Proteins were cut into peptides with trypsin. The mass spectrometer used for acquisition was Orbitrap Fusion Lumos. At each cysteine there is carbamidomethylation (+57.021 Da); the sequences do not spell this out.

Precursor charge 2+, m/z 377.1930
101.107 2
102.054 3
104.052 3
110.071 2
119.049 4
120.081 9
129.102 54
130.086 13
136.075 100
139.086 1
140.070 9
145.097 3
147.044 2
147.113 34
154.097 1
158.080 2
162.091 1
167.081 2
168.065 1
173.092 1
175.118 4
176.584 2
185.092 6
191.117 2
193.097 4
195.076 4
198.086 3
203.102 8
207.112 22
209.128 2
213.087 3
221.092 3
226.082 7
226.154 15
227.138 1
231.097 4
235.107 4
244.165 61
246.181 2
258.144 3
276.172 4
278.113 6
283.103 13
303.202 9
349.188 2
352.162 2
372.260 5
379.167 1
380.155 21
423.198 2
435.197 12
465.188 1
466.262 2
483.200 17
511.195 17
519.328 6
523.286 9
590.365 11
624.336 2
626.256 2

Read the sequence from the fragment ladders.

Precursor m/z 377.1930 at 2+ works out to 752.371 Da neutral mass.

y series, read from the C-terminus, starting from water plus a proton (19.018):
y1 147.113: +128.095 = K
y2 246.181: +99.068 = V
y3 303.202: +57.021 = G
y4 466.262: +163.060 = Y
y5 523.286: +57.024 = G
y6 624.336: +101.050 = T
Going from the last y ion to the whole peptide (MH+): 129.04 = E

ETGYGVK is the matched peptide, and its calculated mass is 752.370 Da.

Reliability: 99%
Assignments: immonium K 101.11, a1 102.05, y1-H2O 129.10, y1-NH3 130.09, immonium Y 136.08, y1 147.11, a2 203.10, b2-H2O 213.09, b2 231.10, y2 246.18, int(GYG) 278.11, y3 303.20, y4 466.26, y5 523.29, y6 624.34